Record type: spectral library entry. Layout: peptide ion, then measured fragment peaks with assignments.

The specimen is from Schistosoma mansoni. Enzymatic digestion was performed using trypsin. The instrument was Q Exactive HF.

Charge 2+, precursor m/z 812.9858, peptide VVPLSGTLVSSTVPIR
Peak: 112.60 / 6
Peak: 120.08 / 10
Peak: 128.11 / 4
Peak: 129.10 / 10
Peak: 136.08 / 5
Peak: 171.15 / 5 a2
Peak: 171.79 / 4
Peak: 173.13 / 4 int(LS-CO)
Peak: 175.12 / 8 y1
Peak: 183.15 / 35 int(PL-CO)
Peak: 187.14 / 3
Peak: 194.06 / 4
Peak: 198.75 / 11
Peak: 198.76 / 8
Peak: 199.14 / 4 b2
Peak: 199.18 / 4
Peak: 201.12 / 8 int(LS)
Peak: 211.14 / 10 int(PL)
Peak: 244.56 / 4
Peak: 258.14 / 5 int(LSG)
Peak: 264.16 / 4
Peak: 264.33 / 4
Peak: 276.73 / 4
Peak: 288.26 / 4
Peak: 303.36 / 4
Peak: 339.49 / 5
Peak: 355.87 / 5
Peak: 368.23 / 6 y3-NH3
Peak: 385.26 / 13 y3
Peak: 394.25 / 4
Peak: 400.67 / 11
Peak: 400.72 / 12
Peak: 400.77 / 7
Peak: 438.23 / 9
Peak: 444.66 / 5
Peak: 456.24 / 7 int(PLSGT)
Peak: 465.28 / 5
Peak: 511.97 / 5
Peak: 518.17 / 6
Peak: 585.37 / 9 y5
Peak: 672.41 / 13 y6
Peak: 712.65 / 6
Peak: 759.43 / 44 y7
Peak: 793.44 / 7
Peak: 841.49 / 37 y8-NH3
Peak: 858.51 / 38 y8
Peak: 971.59 / 29 y9
Peak: 1091.95 / 8
Peak: 1129.65 / 17 y11
Peak: 1216.68 / 100 y12
Peak: 1329.76 / 21 y13
Peak: 1332.52 / 14
Peak: 1426.82 / 23 y14
Peak: 1596.72 / 10
Peak: 1602.85 / 38
Match confidence: confident